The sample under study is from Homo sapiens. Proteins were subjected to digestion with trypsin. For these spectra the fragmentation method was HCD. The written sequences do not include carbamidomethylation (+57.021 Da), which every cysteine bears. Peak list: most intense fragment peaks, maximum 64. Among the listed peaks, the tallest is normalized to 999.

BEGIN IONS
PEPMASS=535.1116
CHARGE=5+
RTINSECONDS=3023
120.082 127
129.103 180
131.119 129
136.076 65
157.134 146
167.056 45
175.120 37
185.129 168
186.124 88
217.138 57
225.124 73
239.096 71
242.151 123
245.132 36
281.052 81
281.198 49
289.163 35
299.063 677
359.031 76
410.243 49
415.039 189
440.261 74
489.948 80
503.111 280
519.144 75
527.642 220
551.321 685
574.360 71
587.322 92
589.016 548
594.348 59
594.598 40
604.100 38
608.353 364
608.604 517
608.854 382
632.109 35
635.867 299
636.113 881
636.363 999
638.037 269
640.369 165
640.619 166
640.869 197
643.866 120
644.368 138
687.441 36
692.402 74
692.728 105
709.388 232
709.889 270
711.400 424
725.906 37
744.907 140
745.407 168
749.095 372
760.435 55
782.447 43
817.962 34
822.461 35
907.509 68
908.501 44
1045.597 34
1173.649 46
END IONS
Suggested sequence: LQGKLGYFLALTGFRLKGRDVYR
Confidence: strong, 90%
Alternatives: none
Calculated mass: 2670.5122 Da
Mass error: +3.5 ppm
Source protein: 3-hydroxyisobutyryl-CoA hydrolase, mitochondrial (HIBCH, Q6NVY1)
Protein positions: 187-209
Species: Homo sapiens
Observed mass: 2670.522 Da
Order not shown by the fragments: L1-Q2, G3-K4, G6-Y7, T12-Y22
Matched peaks: y1 (175.120); y12(3+) (489.948); y13(3+) (527.642); y14(3+) (551.321); y15(3+) (589.016); y16(3+) (638.037); y18(3+) (711.400); y19(3+) (749.095); b2 (242.151); b7 (760.435); b8 (907.509); y12-NH3(2+) (725.906); y13-NH3(2+) (782.447); y14-NH3(2+) (817.962); b2-NH3 (225.124); b4-NH3 (410.243); b11-NH3(2+) (594.348); immonium F (120.082); immonium Y (136.076)